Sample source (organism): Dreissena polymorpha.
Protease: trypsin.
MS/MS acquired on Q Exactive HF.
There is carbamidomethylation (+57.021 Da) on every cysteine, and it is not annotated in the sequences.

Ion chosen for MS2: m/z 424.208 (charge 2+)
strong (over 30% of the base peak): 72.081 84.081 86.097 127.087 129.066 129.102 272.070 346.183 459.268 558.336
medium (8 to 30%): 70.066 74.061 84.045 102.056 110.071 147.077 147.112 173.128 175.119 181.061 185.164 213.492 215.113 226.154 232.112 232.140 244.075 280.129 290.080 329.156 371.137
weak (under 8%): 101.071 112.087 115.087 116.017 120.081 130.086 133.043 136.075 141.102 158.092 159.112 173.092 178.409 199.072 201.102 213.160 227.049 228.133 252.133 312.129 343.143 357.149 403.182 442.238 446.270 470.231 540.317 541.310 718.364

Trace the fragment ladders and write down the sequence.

The precursor ion at m/z 424.208 carries charge 2+, so its neutral mass is 846.401 Da.

y series, C-terminal end first, starting from the mass of water plus a proton (19.018):
y1 175.119: +156.101 = R
y2 232.140: +57.021 = G
y3 346.183: +114.043 = N
y4 459.268: +113.085 = L/I
y5 558.336: +99.068 = V
y6 718.364: +160.028 = C(+57.02)
Last y ion to MH+: 129.04 = E

The peptide assignment is ECVINGR, for which the calculated mass is 846.402 Da. Telling L from I takes more than these masses.

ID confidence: firm
Interpreted peaks: V immonium (72.08); E-18 immonium (84.05); L/I immonium (86.10); a1 (102.06); R-17 immonium (112.09); C(cam) immonium (133.04); y1-17 (158.09); y1 (175.12); int(VI-28) (185.16); int(VI) (213.16); y2-17 (215.11); int(IN) (228.13); y2 (232.14); b2-18 (272.07); b2 (290.08); y3-17 (329.16); y3 (346.18); b3-18 (371.14); y4-17 (442.24); y4 (459.27); y5-17 (541.31); y5 (558.34); y6 (718.36)